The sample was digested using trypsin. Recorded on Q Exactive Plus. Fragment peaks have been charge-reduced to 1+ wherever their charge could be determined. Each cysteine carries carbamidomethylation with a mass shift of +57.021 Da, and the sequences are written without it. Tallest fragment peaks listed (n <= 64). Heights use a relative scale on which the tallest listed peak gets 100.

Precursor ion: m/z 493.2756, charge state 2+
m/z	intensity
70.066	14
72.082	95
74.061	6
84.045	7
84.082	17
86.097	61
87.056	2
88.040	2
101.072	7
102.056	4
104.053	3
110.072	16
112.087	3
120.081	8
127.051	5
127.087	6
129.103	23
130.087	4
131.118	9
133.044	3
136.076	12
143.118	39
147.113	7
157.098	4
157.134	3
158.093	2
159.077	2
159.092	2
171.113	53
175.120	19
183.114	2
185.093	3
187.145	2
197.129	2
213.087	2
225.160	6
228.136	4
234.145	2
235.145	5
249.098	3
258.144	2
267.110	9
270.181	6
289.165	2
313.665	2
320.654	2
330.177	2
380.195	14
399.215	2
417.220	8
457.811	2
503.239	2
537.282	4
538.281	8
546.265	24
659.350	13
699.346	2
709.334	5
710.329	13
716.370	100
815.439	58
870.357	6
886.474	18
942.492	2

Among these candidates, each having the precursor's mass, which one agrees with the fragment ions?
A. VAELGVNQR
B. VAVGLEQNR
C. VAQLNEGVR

B fits best.

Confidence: 99%
Ion assignments:
imm. V: 72.082
imm. E-H2O: 84.045
imm. L/I: 86.097
imm. N: 87.056
imm. Q: 101.072
imm. E: 102.056
imm. R-NH3: 112.087
internal VG-CO: 129.103
a2+: 143.118
internal VG: 157.098
y1-NH3+: 158.093
b2+: 171.113
y1+: 175.120
internal AVG: 228.136
b3+: 270.181
y2+: 289.165
y5++: 330.177
y7-H2O++: 399.215
y3+: 417.220
y4+: 546.265
y5+: 659.350
y6-NH3+: 699.346
y6+: 716.370
y7+: 815.439
y8+: 886.474